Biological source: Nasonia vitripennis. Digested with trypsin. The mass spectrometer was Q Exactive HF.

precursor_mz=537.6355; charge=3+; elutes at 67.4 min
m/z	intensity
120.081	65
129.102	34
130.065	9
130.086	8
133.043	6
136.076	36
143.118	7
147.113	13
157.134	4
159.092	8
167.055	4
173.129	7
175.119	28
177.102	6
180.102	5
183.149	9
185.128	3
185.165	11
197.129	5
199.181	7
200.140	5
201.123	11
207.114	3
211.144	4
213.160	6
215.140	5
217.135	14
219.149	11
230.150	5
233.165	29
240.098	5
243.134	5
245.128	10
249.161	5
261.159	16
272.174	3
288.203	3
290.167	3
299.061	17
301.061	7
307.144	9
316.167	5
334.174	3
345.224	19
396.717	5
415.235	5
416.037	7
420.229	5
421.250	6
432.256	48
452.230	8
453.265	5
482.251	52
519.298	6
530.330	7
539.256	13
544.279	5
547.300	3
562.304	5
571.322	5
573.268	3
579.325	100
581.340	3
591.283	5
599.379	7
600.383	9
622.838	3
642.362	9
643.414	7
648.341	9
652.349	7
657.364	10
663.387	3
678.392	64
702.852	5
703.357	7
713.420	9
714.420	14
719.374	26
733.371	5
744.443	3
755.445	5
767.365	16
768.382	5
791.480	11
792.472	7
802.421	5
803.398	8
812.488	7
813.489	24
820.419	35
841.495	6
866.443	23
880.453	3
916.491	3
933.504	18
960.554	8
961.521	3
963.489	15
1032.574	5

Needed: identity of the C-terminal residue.
Arginine [R].

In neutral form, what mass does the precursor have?
1609.885 Da [(m/z − 1.00728) × 3].

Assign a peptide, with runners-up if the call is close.
TKEQLGYIVFSGIR
Confidence in the match: firm

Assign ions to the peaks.
175.119: y1 +R, 288.203: y2 +I, 345.224: y3 +G, 432.256: y4 +S, 579.325: y5 +F, 290.167: y5²⁺, 678.392: y6 +V, 791.480: y7 +I, 230.150: b2 +TK, 180.102: b3²⁺ +E, 657.364: b6 +QLG, 820.419: b7 +Y, 933.504: b8 +I, 1032.574: b9 +V, 415.235: y4-NH3, 562.304: y5-NH3, 803.398: b7-NH3, 185.165: internal-IV-CO, 213.160: internal-IV, 334.174: internal-LGY, 120.081: immonium F, 136.076: immonium Y
Likely interfering peptide: LFVNPELIK/2 at m/z 536.82, with 147.113: y1, 261.159: b2, 571.322: b5, 599.379: y5, 713.420: y6, 812.488: y7